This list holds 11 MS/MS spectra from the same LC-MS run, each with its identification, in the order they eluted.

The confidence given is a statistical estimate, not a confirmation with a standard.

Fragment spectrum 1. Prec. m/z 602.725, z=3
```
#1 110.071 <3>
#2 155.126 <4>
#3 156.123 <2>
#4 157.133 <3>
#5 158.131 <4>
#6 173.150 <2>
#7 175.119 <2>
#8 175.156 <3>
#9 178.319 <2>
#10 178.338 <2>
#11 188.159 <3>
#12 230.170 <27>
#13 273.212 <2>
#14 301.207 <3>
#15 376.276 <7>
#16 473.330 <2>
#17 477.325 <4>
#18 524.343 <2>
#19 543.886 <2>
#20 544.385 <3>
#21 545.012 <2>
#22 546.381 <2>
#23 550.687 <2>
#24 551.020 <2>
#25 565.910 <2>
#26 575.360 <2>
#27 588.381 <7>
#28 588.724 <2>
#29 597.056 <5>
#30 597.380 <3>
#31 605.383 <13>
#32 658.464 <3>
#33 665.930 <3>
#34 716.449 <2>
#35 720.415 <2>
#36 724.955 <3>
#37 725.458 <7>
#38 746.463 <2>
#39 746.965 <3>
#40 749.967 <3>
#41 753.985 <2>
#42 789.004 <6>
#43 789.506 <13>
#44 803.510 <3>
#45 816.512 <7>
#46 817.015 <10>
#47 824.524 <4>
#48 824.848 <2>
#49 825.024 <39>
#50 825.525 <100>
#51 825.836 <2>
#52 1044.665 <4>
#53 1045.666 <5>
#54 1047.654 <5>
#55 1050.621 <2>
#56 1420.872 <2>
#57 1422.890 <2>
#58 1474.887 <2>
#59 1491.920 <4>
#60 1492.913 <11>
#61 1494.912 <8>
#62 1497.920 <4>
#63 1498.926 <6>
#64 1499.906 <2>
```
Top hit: [TMT6plex]-AK[TMT6plex]AK[TMT6plex]DQTK[TMT6plex]
Estimated confidence: fairly confident
Alternative assignments: none
Monoisotopic mass: 1805.1546 Da
Protein: Large ribosomal subunit protein eL29 (RPL29, P47914)
Position in protein: 127-134
Taxon: Homo sapiens
Annotation:
m/z 230.170: whole tag
m/z 605.383: y3
m/z 376.276: y1
m/z 597.056: prec-NH3+++
m/z 477.325: y2
m/z 658.464: b2
m/z 301.207: b1
m/z 720.415: y4
m/z 273.212: a1
m/z 543.886: b4++

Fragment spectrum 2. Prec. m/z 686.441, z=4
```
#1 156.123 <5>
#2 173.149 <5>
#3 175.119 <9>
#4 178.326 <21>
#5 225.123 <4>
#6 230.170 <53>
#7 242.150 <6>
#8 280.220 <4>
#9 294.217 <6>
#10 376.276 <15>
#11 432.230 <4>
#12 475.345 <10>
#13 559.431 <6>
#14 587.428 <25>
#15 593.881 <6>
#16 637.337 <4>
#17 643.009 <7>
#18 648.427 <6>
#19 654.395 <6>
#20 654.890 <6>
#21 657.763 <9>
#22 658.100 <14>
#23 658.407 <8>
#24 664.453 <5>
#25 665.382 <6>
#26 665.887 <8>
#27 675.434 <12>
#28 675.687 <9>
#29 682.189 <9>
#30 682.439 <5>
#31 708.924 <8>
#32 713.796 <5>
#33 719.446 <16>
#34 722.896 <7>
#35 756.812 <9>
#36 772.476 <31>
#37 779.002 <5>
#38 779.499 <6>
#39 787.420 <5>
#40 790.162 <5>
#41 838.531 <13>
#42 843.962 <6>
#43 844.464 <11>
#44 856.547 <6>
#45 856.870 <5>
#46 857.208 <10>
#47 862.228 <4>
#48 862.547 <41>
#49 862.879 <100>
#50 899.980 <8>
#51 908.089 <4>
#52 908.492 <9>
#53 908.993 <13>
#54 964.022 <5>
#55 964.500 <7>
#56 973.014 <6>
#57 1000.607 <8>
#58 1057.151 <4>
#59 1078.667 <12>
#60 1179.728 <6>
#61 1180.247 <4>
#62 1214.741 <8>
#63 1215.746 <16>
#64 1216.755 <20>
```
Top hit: [TMT6plex]-K[TMT6plex]PTAIK[TMT6plex]TEGK[TMT6plex]PAEVK[TMT6plex]
Estimated confidence: confident
Alternative assignments: none
Monoisotopic mass: 2741.7393 Da
Protein: Microtubule-associated protein 4 (MAP4, P27816)
Position in protein: 833-847
Taxon: Homo sapiens
Annotation:
m/z 230.170: whole tag
m/z 772.476: y5
m/z 587.428: b1
m/z 719.446: y14+++
m/z 376.276: y1
m/z 658.100: b10+++ isotope
m/z 1078.667: y14++
m/z 475.345: y2
m/z 657.763: b10+++
m/z 682.189: prec-NH3++++
m/z 756.812: b13+++
m/z 708.924: y9++
m/z 658.407: y8++
m/z 559.431: a1
m/z 593.881: y7++
m/z 779.499: b8++ isotope
m/z 294.217: b1++
m/z 779.002: b8++
m/z 713.796: b12+++
m/z 682.439: prec-NH3++++ isotope

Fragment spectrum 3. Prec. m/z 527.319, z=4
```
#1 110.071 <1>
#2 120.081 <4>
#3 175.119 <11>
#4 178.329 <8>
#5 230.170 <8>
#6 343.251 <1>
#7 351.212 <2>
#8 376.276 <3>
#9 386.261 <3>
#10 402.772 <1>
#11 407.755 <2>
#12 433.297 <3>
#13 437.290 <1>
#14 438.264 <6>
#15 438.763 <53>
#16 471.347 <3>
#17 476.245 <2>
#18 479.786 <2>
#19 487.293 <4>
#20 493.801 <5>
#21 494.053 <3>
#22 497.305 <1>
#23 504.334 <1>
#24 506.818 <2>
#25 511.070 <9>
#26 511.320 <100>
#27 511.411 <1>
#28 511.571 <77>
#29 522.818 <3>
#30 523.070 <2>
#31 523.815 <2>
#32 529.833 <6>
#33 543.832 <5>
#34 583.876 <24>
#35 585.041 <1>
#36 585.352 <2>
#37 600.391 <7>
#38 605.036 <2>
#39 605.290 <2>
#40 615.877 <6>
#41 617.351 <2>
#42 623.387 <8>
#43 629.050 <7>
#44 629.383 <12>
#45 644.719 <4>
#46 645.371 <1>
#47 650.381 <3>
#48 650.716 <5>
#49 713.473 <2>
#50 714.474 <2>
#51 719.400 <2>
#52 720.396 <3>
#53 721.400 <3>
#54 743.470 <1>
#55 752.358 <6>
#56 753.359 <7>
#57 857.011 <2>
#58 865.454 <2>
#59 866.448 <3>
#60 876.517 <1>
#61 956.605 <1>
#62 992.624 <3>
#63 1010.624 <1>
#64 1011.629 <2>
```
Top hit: [TMT6plex]-SK[TMT6plex]SDPIM[Oxidation]LLK[TMT6plex]DR
Estimated confidence: fairly confident
Alternative assignments: none
Monoisotopic mass: 2105.2487 Da
Protein: Pyruvate dehydrogenase E1 component subunit alpha, somatic form, mitochondrial (PDHA1, P08559)
Position in protein: 312-323
Taxon: Homo sapiens
Annotation:
m/z 511.320: prec-CH4SO++++
m/z 511.571: prec-CH4SO++++ isotope
m/z 438.763: b4++
m/z 583.876: y8-CH4SO++
m/z 175.119: y1
m/z 230.170: whole tag
m/z 615.877: y8++
m/z 543.832: b6++
m/z 487.293: b5++
m/z 644.719: b11+++
m/z 522.818: prec-H2O++++
m/z 617.351: b7++
m/z 523.070: prec-H2O++++ isotope
m/z 437.290: y5++
m/z 876.517: b4
m/z 956.605: y6-CH4SO

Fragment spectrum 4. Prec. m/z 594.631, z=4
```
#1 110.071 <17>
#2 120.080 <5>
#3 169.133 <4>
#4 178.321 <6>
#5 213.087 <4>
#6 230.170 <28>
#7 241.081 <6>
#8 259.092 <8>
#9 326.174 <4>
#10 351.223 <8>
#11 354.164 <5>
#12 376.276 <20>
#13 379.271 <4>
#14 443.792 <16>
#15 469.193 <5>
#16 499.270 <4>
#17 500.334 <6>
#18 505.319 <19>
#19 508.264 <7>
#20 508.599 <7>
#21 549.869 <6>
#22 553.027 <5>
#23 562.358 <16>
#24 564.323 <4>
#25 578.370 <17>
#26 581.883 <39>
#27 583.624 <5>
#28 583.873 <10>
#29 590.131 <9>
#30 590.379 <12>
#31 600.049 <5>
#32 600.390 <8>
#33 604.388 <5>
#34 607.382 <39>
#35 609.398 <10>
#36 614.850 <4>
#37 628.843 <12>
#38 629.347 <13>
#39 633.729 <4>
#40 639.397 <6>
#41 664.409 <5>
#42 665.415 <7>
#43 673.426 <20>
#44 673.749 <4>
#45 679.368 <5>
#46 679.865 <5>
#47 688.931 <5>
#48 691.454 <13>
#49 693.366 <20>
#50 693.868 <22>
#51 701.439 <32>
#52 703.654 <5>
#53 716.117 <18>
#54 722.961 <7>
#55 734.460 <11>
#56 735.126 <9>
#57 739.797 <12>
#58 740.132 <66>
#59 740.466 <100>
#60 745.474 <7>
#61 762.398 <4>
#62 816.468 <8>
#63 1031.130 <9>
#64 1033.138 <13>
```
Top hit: [TMT6plex]-GK[TMT6plex]LELVDNK[TMT6plex]ITTK[TMT6plex]
Estimated confidence: confident
Alternative assignments: none
Monoisotopic mass: 2374.4971 Da
Protein: Serine/threonine-protein kinase PRP4 homolog (PRP4K, Q13523)
Position in protein: 169-181
Taxon: Homo sapiens
Annotation:
m/z 581.883: y6++
m/z 607.382: b7++
m/z 230.170: whole tag
m/z 376.276: y1
m/z 578.370: y3
m/z 443.792: b4++
m/z 562.358: b9+++
m/z 691.454: y4
m/z 590.379: prec-NH3++++
m/z 590.131: prec-H2O++++
m/z 600.390: K[TMT6plex]LE internal
m/z 745.474: y9++
m/z 549.869: b6++
m/z 639.397: y7++
m/z 500.334: b5++
m/z 600.049: b10+++
m/z 664.409: b8++
m/z 688.931: y8++
m/z 633.729: b11+++
m/z 379.271: b3++

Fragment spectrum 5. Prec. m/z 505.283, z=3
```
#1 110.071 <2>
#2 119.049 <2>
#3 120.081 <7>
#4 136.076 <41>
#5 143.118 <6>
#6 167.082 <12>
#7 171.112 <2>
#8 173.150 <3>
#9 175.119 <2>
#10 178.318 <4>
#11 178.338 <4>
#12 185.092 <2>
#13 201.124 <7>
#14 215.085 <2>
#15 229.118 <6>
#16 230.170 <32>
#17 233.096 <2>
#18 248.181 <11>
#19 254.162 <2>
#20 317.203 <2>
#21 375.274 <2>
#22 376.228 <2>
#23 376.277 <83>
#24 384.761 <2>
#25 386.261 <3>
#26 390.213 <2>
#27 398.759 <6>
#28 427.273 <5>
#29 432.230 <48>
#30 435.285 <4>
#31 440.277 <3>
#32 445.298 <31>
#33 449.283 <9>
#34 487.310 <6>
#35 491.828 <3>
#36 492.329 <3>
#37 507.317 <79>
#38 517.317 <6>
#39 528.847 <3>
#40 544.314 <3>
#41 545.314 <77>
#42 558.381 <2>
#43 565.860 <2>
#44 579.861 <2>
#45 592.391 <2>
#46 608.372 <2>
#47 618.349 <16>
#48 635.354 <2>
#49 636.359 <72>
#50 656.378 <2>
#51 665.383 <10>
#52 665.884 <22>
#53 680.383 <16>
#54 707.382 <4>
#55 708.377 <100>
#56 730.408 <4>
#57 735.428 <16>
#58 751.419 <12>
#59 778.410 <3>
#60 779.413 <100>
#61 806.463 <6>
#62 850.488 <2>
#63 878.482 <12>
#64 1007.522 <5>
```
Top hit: [TMT6plex]-SDLYAVEMK[TMT6plex]
Estimated confidence: confident
Alternative assignments: none
Monoisotopic mass: 1512.8264 Da
Protein: Omega-amidase NIT2 (NIT2, Q9NQR4)
Position in protein: 266-274
Taxon: Homo sapiens
Annotation:
m/z 708.377: b4
m/z 779.413: b5
m/z 376.277: y1
m/z 507.317: y2
m/z 545.314: b3
m/z 636.359: y3
m/z 432.230: b2
m/z 136.076: immonium Y
m/z 230.170: whole tag
m/z 735.428: y4
m/z 680.383: a4
m/z 618.349: y3-H2O
m/z 751.419: a5
m/z 878.482: b6
m/z 201.124: DL-CO internal
m/z 143.118: AV-CO internal
m/z 229.118: DL internal
m/z 517.317: a3
m/z 806.463: y5
m/z 1007.522: b7
m/z 317.203: b1
m/z 850.488: a6
m/z 171.112: AV internal
m/z 254.162: y2++

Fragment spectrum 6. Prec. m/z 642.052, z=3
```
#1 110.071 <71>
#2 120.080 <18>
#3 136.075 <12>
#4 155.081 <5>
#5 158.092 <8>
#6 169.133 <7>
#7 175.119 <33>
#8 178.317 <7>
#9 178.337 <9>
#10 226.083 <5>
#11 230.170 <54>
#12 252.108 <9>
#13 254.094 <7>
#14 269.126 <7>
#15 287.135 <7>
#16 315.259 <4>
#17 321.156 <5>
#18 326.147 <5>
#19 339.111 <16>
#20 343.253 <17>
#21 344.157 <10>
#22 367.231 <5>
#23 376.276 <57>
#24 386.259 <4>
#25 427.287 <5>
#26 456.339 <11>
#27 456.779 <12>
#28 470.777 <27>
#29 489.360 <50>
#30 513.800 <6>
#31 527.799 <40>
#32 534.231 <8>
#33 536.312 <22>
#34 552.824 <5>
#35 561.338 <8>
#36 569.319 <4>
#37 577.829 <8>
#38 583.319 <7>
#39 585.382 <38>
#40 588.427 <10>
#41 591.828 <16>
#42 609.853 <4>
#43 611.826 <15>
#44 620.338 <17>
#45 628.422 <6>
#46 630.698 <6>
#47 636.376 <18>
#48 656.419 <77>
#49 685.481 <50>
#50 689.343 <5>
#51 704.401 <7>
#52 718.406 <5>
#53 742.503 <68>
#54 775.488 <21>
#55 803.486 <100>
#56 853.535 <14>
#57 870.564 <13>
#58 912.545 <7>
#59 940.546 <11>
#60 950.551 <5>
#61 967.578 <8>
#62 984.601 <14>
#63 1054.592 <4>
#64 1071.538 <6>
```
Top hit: [TMT6plex]-LLEAFHNQGPVIK[TMT6plex]
Estimated confidence: confident
Alternative assignments: none
Monoisotopic mass: 1923.1348 Da
Protein: Small ribosomal subunit protein uS7m (MRPS7, Q9Y2R9)
Position in protein: 209-221
Taxon: Homo sapiens
Annotation:
m/z 803.486: b5
m/z 656.419: b4
m/z 110.071: immonium H
m/z 742.503: y5
m/z 376.276: y1
m/z 230.170: whole tag
m/z 685.481: y4
m/z 489.360: y2
m/z 527.799: b7++
m/z 585.382: b3
m/z 470.777: b6++
m/z 775.488: a5
m/z 120.080: immonium F
m/z 636.376: prec-NH3+++
m/z 620.338: b9++
m/z 343.253: b1
m/z 591.828: b8++
m/z 611.826: b9-NH3++
m/z 984.601: y7
m/z 853.535: y6-NH3
m/z 870.564: y6
m/z 940.546: b6
m/z 456.339: b2
m/z 588.427: y3
m/z 252.108: HN internal
m/z 967.578: y7-NH3
m/z 561.338: y8++
m/z 912.545: a6
m/z 583.319: b8-NH3++
m/z 628.422: a4
m/z 718.406: b11++
m/z 155.081: GP internal
m/z 552.824: y8-NH3++
m/z 1054.592: b7
m/z 315.259: a1

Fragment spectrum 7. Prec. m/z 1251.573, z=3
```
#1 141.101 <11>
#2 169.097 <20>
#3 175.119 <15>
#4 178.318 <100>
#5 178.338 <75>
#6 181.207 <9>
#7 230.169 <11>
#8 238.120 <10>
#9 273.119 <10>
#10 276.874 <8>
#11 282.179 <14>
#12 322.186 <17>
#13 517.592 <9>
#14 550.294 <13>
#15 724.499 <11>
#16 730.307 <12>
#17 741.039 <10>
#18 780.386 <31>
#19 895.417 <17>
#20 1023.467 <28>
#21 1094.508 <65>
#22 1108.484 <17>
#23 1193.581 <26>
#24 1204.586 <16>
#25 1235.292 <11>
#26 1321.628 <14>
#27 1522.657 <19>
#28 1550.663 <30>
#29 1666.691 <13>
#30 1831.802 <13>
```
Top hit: [Acetyl]-ASGQGPGPPRQEC[Carbamidomethyl]GEPALPSASEEQVAQDTEEVFR
Estimated confidence: fairly confident
Alternative assignments: none
Monoisotopic mass: 3751.7020 Da
Protein: Bcl-2 homologous antagonist/killer (BAK1, Q16611)
Position in protein: 2-36
Taxon: Homo sapiens
Annotation:
m/z 1094.508: y9
m/z 780.386: y6
m/z 1550.663: b15
m/z 1023.467: y8
m/z 1193.581: y10
m/z 169.097: PA internal
m/z 1522.657: a15
m/z 322.186: y2
m/z 895.417: y7
m/z 1204.586: b12
m/z 175.119: y1
m/z 1321.628: y11
m/z 282.179: PAL internal
m/z 550.294: y4
m/z 141.101: PA-CO internal
m/z 273.119: SGQ internal

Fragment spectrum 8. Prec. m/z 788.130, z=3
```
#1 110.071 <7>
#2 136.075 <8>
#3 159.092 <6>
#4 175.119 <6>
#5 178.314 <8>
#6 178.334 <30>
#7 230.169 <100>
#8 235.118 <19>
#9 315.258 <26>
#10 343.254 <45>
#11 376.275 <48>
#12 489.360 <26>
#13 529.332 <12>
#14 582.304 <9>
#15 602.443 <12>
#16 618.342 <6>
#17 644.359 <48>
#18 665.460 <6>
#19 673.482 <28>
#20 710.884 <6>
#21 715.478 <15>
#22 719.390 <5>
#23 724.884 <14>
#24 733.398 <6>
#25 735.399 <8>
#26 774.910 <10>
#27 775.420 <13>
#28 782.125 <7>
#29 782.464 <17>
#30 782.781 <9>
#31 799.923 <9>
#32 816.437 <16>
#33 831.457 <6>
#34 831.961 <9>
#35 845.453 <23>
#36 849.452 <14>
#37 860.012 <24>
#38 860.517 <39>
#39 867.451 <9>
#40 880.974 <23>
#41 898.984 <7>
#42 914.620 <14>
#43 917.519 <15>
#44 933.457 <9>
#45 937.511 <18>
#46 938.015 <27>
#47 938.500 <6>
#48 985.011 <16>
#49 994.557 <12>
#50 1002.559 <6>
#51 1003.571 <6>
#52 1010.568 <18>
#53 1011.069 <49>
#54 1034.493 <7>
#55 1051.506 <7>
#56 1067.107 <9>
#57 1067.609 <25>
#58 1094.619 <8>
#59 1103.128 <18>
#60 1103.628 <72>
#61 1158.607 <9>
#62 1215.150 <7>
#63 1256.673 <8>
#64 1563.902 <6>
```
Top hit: [TMT6plex]-LWDC[Carbamidomethyl]ETGK[TMT6plex]QLALLK[TMT6plex]
Estimated confidence: confident
Alternative assignments: none
Monoisotopic mass: 2361.3699 Da
Protein: Eukaryotic translation initiation factor 3 subunit I (EIF3I, Q13347)
Position in protein: 78-91
Taxon: Homo sapiens
Annotation:
m/z 230.169: whole tag
m/z 644.359: b3
m/z 376.275: y1
m/z 343.254: b1
m/z 860.517: y11++ isotope
m/z 673.482: y4
m/z 938.015: b12++ isotope
m/z 489.360: y2
m/z 315.258: a1
m/z 860.012: y11++
m/z 845.453: b10++
m/z 880.974: b11++
m/z 1010.568: y13++
m/z 937.511: b12++
m/z 782.464: prec-H2O+++ isotope
m/z 715.478: y9++
m/z 724.884: b8++
m/z 914.620: y6
m/z 602.443: y3
m/z 529.332: b2
m/z 782.125: prec-H2O+++
m/z 159.092: immonium W

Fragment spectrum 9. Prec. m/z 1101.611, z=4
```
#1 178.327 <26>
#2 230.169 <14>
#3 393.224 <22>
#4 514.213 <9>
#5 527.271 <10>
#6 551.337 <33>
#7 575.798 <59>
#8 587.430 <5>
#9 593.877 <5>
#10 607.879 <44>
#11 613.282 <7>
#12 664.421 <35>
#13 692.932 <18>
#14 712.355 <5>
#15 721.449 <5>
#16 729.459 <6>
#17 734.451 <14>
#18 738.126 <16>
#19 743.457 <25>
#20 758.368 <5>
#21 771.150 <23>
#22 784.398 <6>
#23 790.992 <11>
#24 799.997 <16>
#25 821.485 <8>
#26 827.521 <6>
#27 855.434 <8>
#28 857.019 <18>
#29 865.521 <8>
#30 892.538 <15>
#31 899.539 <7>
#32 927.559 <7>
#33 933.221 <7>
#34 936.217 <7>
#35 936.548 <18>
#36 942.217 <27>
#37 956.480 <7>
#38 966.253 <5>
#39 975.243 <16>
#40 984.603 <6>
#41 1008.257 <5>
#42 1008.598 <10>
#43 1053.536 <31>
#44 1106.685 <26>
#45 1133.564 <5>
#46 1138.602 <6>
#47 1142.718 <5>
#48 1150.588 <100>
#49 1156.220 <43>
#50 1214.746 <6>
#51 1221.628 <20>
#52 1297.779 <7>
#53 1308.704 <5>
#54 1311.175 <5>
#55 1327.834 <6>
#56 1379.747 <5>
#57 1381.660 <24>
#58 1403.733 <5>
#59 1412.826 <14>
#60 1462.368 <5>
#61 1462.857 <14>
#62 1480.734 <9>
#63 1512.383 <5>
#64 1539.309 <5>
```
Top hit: [TMT6plex]-K[TMT6plex]QSLGELIGTLNAAK[TMT6plex]VPADTEVVC[Carbamidomethyl]APPTAYIDFAR
Estimated confidence: confident
Alternative assignments: none
Monoisotopic mass: 4402.4179 Da
Protein: Triosephosphate isomerase (TPI1, P60174)
Position in protein: 19-53
Taxon: Homo sapiens
Annotation:
m/z 1150.588: y10
m/z 575.798: y10++
m/z 607.879: b7++
m/z 1156.220: b16++
m/z 664.421: b8++
m/z 551.337: b6++
m/z 1053.536: y9
m/z 942.217: b21+++
m/z 1106.685: b15++
m/z 743.457: b10++
m/z 1381.660: y12
m/z 771.150: b16+++
m/z 393.224: y3
m/z 1221.628: y11
m/z 692.932: b9++
m/z 857.019: b12++
m/z 738.126: b15+++
m/z 799.997: b11++
m/z 975.243: b22+++
m/z 892.538: b13++
m/z 230.169: whole tag
m/z 734.451: b10-H2O++
m/z 1412.826: b21++
m/z 790.992: b11-H2O++
m/z 527.271: y9++
m/z 1008.598: b23+++ isotope
m/z 1480.734: y13
m/z 514.213: PADTE internal
m/z 865.521: b19+++
m/z 855.434: y7
m/z 613.282: PADTEV internal
m/z 956.480: y8
m/z 1297.779: b19++
m/z 1327.834: b8
m/z 784.398: y6
m/z 1214.746: b7
m/z 1462.368: b22++
m/z 1133.564: y10-NH3
m/z 587.430: b1
m/z 1008.257: b23+++

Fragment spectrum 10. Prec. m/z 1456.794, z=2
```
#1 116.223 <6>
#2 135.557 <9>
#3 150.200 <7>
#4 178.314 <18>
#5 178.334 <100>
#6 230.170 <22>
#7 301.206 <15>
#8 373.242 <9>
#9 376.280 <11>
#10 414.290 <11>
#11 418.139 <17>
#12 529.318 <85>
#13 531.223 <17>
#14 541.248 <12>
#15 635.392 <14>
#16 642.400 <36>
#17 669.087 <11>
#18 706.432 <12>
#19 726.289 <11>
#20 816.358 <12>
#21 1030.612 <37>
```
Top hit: [TMT6plex]-ALDLPSSGEGLAFFTFPNIASATK[TMT6plex]
Estimated confidence: fairly confident
Alternative assignments: none
Monoisotopic mass: 2911.5737 Da
Protein: Heme oxygenase 1 (HMOX1, P09601)
Position in protein: 154-177
Taxon: Homo sapiens
Annotation:
m/z 529.318: b3
m/z 1030.612: y8
m/z 642.400: b4
m/z 230.170: whole tag
m/z 301.206: b1
m/z 635.392: y4
m/z 706.432: y5
m/z 414.290: b2
m/z 376.280: y1

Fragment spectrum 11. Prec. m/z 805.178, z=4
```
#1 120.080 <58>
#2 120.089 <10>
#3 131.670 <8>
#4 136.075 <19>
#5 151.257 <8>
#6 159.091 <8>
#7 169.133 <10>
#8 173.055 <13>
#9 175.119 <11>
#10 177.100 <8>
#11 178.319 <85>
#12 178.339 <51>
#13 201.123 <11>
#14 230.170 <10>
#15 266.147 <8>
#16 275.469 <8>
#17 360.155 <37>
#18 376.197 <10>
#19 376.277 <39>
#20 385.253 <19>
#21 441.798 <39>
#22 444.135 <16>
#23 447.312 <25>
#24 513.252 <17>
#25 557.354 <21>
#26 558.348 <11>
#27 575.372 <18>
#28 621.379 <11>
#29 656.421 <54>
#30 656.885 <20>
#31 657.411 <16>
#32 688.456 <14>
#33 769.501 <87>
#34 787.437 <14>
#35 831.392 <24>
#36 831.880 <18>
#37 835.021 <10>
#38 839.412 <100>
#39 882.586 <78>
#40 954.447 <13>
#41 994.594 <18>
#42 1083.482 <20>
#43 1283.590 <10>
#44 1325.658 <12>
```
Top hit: [TMT6plex]-DLVVLLFETALLSSGFSLEDPQTHSNR
Estimated confidence: fairly confident
Alternative assignments: none
Monoisotopic mass: 3216.6869 Da
Protein: Heat shock protein HSP 90-beta (HSP90AB1, P08238)
Position in protein: 653-679
Taxon: Homo sapiens
Annotation:
m/z 839.412: y7
m/z 769.501: b5
m/z 882.586: b6
m/z 120.080: immonium F
m/z 656.421: b4
m/z 831.392: y15++
m/z 557.354: b3
m/z 1083.482: y9
m/z 513.252: y4
m/z 954.447: y8
m/z 201.123: LS internal
m/z 175.119: y1
m/z 1283.590: y11
m/z 230.170: whole tag
m/z 376.197: y3

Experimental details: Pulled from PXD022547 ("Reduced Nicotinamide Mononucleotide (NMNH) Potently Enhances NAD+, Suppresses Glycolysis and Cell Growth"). Species of origin: Homo sapiens. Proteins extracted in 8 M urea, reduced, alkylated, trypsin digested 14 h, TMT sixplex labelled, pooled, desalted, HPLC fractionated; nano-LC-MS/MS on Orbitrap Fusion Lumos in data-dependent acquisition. Sample details: material: cultured cells. The proteins underwent trypsin digestion. Instrument: Orbitrap Fusion Lumos, HCD.